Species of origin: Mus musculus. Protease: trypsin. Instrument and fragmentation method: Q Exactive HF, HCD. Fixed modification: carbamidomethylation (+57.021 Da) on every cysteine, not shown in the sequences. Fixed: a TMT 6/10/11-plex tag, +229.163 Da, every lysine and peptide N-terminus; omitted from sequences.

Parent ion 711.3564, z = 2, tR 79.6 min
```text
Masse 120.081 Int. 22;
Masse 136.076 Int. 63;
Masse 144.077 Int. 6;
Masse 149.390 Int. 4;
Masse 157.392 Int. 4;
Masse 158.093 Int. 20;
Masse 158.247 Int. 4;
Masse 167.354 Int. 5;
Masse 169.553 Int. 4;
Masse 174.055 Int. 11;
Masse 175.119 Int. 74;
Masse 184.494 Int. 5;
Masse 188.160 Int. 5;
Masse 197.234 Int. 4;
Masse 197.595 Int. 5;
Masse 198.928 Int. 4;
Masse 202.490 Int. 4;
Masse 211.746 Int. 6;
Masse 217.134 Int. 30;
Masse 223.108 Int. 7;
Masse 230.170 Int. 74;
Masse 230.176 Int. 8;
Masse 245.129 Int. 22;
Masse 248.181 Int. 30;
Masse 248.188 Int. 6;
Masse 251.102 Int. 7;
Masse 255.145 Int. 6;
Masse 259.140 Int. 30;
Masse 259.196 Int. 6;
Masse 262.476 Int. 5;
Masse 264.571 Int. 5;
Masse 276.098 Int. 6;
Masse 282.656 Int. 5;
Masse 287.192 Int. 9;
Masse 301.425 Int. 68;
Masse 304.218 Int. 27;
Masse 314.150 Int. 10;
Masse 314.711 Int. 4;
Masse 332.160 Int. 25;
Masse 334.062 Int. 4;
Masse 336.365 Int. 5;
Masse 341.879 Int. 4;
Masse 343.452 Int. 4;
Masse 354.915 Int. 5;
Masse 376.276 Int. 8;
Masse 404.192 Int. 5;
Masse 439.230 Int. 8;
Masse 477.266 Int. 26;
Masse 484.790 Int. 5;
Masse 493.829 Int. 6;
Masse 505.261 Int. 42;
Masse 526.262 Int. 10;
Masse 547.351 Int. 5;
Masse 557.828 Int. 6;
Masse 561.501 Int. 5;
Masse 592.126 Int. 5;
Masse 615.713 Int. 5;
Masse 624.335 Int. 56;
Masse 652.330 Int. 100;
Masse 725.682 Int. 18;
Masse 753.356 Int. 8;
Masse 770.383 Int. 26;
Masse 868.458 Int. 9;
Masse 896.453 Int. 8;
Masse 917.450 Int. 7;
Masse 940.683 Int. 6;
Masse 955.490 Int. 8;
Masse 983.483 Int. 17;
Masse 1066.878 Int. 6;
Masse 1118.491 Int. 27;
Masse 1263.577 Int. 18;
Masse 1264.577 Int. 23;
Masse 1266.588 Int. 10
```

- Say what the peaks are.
  175.12 y1; 439.23 y3; 526.26 y4; 770.38 y6; 917.45 y7; 287.19 b1; 505.26 b2; 652.33 b3; 896.45 b5; 983.48 b6; 158.09 y1-NH3; 259.14 y2-NH3; 753.36 y6-NH3; 1118.49 y8-NH3; 259.20 a1; 477.27 a2; 624.34 a3; 868.46 a5; 955.49 a6; 217.13 internal FP-CO; 223.11 internal SY-CO; 245.13 internal FP; 251.10 internal SY; 314.15 internal PFS-H2O; 332.16 internal PFS; 120.08 imm(F); 136.08 imm(Y); 230.17 intact tag

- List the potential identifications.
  {"GW[Dioxidation]FPFSYTR": "90%"}

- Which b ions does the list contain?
  b1, b2, b3, b5 and b6.

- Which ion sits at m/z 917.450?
  mz=917.450; ion=y7; description=the last 7 residues (FPFSYTR), charge 1+

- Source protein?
  BAR/IMD domain-containing adapter protein 2 (Baiap2, Q8BKX1), residues 426 to 434.

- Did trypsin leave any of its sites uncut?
  No site was missed.